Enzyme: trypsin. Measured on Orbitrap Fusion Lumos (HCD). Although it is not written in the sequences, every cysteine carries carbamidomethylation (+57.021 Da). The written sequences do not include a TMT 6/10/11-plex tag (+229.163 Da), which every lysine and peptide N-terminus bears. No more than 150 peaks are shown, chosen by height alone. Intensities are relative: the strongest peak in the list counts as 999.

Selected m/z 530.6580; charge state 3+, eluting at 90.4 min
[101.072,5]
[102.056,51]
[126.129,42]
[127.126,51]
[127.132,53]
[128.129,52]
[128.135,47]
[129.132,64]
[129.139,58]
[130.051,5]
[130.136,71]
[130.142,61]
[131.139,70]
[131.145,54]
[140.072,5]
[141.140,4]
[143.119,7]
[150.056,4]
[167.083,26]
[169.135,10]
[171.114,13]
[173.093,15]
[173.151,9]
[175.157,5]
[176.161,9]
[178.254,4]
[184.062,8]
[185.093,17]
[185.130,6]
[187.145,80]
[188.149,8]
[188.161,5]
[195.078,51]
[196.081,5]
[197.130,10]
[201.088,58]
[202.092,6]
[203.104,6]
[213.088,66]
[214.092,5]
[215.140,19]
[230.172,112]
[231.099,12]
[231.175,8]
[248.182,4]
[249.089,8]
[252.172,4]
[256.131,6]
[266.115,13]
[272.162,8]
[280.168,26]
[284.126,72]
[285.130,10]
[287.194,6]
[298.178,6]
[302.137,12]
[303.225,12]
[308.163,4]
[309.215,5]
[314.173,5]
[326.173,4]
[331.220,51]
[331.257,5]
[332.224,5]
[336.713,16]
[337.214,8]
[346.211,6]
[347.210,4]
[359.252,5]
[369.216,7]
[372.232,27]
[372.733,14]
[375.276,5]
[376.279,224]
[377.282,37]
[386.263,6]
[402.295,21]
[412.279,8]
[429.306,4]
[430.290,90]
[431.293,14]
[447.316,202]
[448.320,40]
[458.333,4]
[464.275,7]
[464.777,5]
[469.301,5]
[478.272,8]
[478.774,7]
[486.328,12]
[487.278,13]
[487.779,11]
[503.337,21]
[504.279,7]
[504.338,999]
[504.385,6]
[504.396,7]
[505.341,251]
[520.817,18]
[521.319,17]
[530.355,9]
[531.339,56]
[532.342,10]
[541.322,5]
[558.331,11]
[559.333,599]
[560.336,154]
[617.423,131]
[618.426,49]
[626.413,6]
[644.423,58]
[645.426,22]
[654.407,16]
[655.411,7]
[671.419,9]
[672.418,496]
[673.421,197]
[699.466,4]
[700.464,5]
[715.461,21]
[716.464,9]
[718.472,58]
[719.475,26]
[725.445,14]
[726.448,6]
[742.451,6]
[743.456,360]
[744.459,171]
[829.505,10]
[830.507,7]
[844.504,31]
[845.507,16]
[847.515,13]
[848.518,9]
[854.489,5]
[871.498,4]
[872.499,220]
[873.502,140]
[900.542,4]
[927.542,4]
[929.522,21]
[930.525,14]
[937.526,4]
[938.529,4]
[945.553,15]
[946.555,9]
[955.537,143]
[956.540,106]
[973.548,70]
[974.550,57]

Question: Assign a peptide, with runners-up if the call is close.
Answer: TVEIAETLGAK (99%)

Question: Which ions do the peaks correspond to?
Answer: 102.056 [E immonium], 126.129 [tag reporter], 127.126 [tag reporter], 127.132 [tag reporter], 128.129 [tag reporter], 128.135 [tag reporter], 129.132 [tag reporter], 129.139 [tag reporter], 130.136 [tag reporter], 130.142 [tag reporter], 131.139 [tag reporter], 131.145 [tag reporter], 143.119 [internal LG-CO], 171.114 [internal LG], 173.093 [internal AE-CO], 185.130 [internal IA], 187.145 [internal TL-CO], 188.149 [internal TL-CO iso1], 197.130 [internal TL-H2O], 201.088 [internal AE], 202.092 [internal AE iso1], 203.104 [internal ET-CO], 213.088 [internal ET-H2O], 214.092 [internal ET-H2O iso1], 215.140 [internal TL], 230.172 [intact tag], 231.099 [internal ET], 231.175 [intact tag iso1], 272.162 [internal TLG], 284.126 [internal AET-H2O], 285.130 [internal AET-H2O iso1], 302.137 [internal AET], 303.225 [a1], 309.215 [y4^2+], 314.173 [internal EIA], 331.220 [b1], 332.224 [b1 iso1], 359.252 [y1-NH3], 376.279 [y1], 377.282 [y1 iso1], 402.295 [a2], 412.279 [b2-H2O], 429.306 [y2-H2O], 430.290 [b2], 431.293 [b2 iso1], 447.316 [y2], 448.320 [y2 iso1], 486.328 [y3-H2O], 504.338 [y3], 505.341 [y3 iso1], 541.322 [b3-H2O], 559.333 [b3], 560.336 [b3 iso1], 617.423 [y4], 618.426 [y4 iso1], 644.423 [a4], 645.426 [a4 iso1], 654.407 [b4-H2O], 655.411 [b4-H2O iso1], 672.418 [b4], 673.421 [b4 iso1], 700.464 [y5-H2O], 715.461 [a5], 716.464 [a5 iso1], 718.472 [y5], 719.475 [y5 iso1], 725.445 [b5-H2O], 726.448 [b5-H2O iso1], 743.456 [b5], 744.459 [b5 iso1], 829.505 [y6-H2O], 830.507 [y6-H2O iso1], 844.504 [a6], 845.507 [a6 iso1], 847.515 [y6], 848.518 [y6 iso1], 854.489 [b6-H2O], 872.499 [b6], 873.502 [b6 iso1], 900.542 [y7-H2O], 945.553 [a7], 946.555 [a7 iso1], 955.537 [b7-H2O], 956.540 [b7-H2O iso1], 973.548 [b7], 974.550 [b7 iso1]

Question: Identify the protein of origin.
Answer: Glycosyl transferase family 2 (Dhaf_4188, B8FTV3), residues 41 to 51.

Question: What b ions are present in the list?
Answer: b1, b2, b3, b4, b5, b6 and b7.

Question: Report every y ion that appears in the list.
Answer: y1, y2, y3, y4, y5 and y6.

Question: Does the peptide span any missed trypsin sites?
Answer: Missed cleavages: none.